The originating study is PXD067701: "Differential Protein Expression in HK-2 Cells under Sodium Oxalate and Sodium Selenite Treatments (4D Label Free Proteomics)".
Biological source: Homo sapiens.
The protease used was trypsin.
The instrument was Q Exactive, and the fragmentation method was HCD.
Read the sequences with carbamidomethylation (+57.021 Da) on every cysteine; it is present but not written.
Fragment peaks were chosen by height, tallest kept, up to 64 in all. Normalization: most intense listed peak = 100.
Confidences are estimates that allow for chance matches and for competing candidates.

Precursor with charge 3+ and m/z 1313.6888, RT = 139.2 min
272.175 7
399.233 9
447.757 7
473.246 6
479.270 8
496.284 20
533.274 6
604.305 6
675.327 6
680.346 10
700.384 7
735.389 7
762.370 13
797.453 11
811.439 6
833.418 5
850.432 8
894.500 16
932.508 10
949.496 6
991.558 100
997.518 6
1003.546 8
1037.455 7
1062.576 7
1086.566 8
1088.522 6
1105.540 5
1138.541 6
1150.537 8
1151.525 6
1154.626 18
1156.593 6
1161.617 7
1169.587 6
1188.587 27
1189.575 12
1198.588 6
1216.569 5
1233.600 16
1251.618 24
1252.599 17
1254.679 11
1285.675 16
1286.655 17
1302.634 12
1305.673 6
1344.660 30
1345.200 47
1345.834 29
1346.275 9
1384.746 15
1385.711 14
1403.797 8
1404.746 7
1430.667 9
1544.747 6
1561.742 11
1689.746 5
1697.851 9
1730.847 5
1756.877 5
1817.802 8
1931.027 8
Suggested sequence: SGALGSSQSDFLTPPVGGAPWAVATTVVMYPPPPPPPHR, 90%
Formula: C181H272N46O51S; Monoisotopic mass: 3937.9825 Da; Precursor error: +15.7 ppm; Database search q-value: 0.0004; Species: Homo sapiens; Order not shown by the fragments: S1-S6, S7-F11, P14-V16, G17-V27, P34-R39
Peak assignments:
- 700.384: y6
- 797.453: y7
- 399.233: y7++
- 894.500: y8
- 447.757: y8++
- 991.558: y9
- 496.284: y9++
- 1154.626: y10
- 1285.675: y11
- 1384.746: y12
- 473.246: b6
- 1037.455: b11
- 1150.537: b12
- 1251.618: b13
- 1544.747: b16
- 1233.600: b13-H2O
- 479.270: internal-PPVGGA